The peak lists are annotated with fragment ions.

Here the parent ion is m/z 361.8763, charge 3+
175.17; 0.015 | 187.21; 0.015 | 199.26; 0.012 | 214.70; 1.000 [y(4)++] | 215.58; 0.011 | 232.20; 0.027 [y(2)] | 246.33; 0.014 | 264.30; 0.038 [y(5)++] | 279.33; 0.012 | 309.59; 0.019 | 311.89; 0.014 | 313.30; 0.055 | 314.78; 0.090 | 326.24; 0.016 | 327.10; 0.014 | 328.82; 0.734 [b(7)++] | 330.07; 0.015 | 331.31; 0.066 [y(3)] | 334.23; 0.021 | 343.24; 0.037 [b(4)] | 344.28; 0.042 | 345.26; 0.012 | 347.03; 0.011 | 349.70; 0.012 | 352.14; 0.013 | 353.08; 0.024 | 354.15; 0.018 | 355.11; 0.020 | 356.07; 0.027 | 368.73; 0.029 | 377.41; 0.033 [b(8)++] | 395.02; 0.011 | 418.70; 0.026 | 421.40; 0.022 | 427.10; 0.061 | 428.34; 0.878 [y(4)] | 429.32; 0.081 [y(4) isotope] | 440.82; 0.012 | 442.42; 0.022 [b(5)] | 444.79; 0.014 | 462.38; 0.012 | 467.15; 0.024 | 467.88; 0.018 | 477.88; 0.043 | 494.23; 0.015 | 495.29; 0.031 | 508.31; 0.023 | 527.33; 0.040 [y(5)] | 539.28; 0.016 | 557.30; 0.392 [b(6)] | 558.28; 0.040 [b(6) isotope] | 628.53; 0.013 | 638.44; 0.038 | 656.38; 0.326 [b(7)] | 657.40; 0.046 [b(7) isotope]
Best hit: TGAIVDVPVGR
Estimated confidence: very high
Mods: none
Molecular formula: C47H82N14O15
Precursor mass error: -1.2 ppm
Matched intensity: 80%
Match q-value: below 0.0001
Neutral mass: 1082.607 Da

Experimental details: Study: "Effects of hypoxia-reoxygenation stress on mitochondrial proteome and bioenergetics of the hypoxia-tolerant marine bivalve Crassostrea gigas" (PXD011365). Source organism: Magallana gigas. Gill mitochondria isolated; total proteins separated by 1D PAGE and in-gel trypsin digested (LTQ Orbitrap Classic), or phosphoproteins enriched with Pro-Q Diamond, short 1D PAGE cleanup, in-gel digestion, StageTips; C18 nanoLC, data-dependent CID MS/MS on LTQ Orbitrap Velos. Recorded for this sample: material: gill mitochondria; extract: phosphoprotein-enriched mitochondrial proteins. Protein digestion was performed with trypsin. MS2 resolution: low (0.5 m/z tolerance).